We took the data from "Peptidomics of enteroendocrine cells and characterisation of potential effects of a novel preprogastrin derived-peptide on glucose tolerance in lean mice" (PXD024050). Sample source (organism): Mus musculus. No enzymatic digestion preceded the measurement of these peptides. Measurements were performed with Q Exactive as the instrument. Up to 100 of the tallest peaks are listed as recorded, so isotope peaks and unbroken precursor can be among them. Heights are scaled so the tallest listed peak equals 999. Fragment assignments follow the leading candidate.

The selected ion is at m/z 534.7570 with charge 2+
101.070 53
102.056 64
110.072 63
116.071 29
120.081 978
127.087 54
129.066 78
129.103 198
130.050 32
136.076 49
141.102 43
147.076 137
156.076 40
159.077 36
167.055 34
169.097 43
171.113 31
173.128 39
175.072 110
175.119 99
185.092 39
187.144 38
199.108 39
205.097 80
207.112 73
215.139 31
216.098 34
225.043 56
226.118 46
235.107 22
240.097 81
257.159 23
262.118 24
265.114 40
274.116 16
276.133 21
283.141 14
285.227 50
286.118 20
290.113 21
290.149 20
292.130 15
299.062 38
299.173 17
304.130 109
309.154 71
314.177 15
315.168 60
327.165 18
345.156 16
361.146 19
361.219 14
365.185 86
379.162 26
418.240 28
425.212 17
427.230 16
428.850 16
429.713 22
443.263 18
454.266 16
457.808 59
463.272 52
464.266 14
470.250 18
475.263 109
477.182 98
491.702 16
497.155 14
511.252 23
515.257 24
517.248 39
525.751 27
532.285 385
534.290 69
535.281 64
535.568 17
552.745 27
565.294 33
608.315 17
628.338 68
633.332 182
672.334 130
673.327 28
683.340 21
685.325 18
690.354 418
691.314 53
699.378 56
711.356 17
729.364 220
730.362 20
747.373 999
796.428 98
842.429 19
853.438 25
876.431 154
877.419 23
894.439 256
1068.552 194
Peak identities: y1 175.119; y3 361.219; y4 418.240; y5 475.263; y6 532.285; y7 633.332; y8 690.354; y9 747.373; y10 894.439; b2 175.072; b4 379.162; y2-NH3 257.159; y6-NH3 515.257; y8-NH3 673.327; y9-H2O 729.364; y9-H2O(2+) 365.185; y10-H2O 876.431; y10-NH3 877.419; b3-H2O 304.130; a2 147.076; prec-H2O(2+) 525.751; internal GT 159.077; internal FG 205.097; internal SF-CO 207.112; internal GGT 216.098; internal SF 235.107; internal FGG 262.118; internal SFG-H2O 274.116; internal SFG 292.130; imm. F 120.081; y9-H2O iso1 730.362
Best hit: SSFGGTGGGSVR
Certainty: 0.99
PTMs: none
Formula: C43H69N15O17
Mass error: -0.1 ppm
Share of listed intensity explained: 61%
Bonds covered: 9 of 11
From protein: Keratin, type I cytoskeletal 19 (Krt19, P19001)
Residues: 13-24
Taxon: Mus musculus
Order not fixed by the main ion series: S10-V11